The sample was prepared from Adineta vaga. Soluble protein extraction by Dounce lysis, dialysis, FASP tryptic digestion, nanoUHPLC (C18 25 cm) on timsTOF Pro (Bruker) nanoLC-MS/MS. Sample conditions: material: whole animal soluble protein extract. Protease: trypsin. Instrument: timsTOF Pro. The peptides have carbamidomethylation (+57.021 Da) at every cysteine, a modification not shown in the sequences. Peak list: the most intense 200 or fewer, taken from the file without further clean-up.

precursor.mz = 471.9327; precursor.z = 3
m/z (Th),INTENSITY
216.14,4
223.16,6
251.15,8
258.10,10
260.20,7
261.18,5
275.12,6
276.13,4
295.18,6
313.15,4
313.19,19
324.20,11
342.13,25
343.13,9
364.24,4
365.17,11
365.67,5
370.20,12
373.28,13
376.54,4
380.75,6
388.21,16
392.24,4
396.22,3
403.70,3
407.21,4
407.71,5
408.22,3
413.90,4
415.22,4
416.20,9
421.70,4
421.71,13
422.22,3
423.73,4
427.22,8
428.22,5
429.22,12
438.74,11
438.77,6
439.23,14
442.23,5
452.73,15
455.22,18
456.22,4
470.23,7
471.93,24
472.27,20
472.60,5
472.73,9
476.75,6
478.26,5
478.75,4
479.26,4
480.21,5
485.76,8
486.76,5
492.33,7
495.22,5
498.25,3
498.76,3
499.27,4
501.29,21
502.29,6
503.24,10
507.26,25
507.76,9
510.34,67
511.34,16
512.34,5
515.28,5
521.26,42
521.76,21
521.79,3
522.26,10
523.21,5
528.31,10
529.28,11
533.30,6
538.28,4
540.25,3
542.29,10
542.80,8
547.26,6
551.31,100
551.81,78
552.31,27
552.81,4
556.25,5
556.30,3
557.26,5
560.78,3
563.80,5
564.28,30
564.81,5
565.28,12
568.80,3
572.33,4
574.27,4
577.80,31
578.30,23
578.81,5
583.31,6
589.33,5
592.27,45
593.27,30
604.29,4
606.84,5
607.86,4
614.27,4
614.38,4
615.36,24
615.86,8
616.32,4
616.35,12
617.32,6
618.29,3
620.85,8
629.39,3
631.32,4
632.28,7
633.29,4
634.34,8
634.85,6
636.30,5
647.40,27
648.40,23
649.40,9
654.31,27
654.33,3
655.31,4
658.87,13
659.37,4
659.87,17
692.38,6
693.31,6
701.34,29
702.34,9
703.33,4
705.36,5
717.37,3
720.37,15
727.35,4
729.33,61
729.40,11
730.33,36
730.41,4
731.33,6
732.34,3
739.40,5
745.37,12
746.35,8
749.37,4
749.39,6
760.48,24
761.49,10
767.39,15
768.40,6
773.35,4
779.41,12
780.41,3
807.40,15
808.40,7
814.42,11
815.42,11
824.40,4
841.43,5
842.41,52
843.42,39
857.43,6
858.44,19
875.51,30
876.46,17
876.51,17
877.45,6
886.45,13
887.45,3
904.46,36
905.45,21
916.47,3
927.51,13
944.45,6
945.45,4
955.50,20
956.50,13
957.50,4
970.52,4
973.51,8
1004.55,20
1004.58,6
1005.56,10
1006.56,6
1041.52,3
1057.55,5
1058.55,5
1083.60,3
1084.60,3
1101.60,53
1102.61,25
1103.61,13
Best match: PSKPEDLHHLIK - 99%
Modifications: none
Elemental formula: C64H104N18O18
Theoretical neutral mass: 1412.7776 Da
Share of listed intensity explained: 58%
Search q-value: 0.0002
Peptide ends: one end was not made by the enzyme
Order taken from the database: none
Peak identities: 223.16 internal LH-CO, 251.15 internal LH, 260.20 y2, 275.12 internal HH, 295.18 b3-H2O, 313.19 b3, 324.20 y5 2+, 342.13 internal PED, 364.24 internal HLI, 373.28 y3, 380.75 y6 2+, 388.21 internal LHH, 442.23 internal SKPE, 452.73 b8 2+, 455.22 internal PEDL, 456.22 internal PEDL isotope, 470.23 internal KPED, 471.93 precursor 3+, 472.27 precursor 3+ isotope, 492.33 y4-H2O, 495.22 internal EDLH, 501.29 internal LHHL, 502.29 internal LHHL isotope, 503.24 internal DLHH, 510.34 y4, 511.34 y4 isotope, 521.26 b9 2+, 521.76 b9 2+ isotope, 551.31 y9 2+, 551.81 y9 2+ isotope, 552.31 y9 2+ 2nd isotope, 568.80 b10-H2O 2+, 577.80 b10 2+, 578.30 b10 2+ isotope, 578.81 b10 2+ 2nd isotope, 592.27 internal PEDLH, 593.27 internal PEDLH isotope, 606.84 y10-NH3 2+, 615.36 y10 2+, 615.86 y10 2+ isotope, 616.35 y10 2+ 2nd isotope, 634.34 b11 2+, 636.30 b6-H2O, 647.40 y5, 648.40 y5 isotope, 649.40 y5 2nd isotope, 654.31 b6, 655.31 b6 isotope, 658.87 y11 2+, 659.37 y11 2+ isotope, 729.33 internal PEDLHH, 730.33 internal PEDLHH isotope, 731.33 internal PEDLHH 2nd isotope, 732.34 internal PEDLHH 3rd isotope, 739.40 a7, 749.39 b7-H2O, 760.48 y6, 761.49 y6 isotope, 767.39 b7, 768.40 b7 isotope, 875.51 y7, 876.46 a8, 876.51 y7 isotope, 886.45 b8-H2O, 887.45 b8-H2O isotope, 904.46 b8, 905.45 b8 isotope, 1004.55 y8, 1041.52 b9, 1083.60 y9-H2O, 1084.60 y9-H2O isotope, 1101.60 y9, 1102.61 y9 isotope, 1103.61 y9 2nd isotope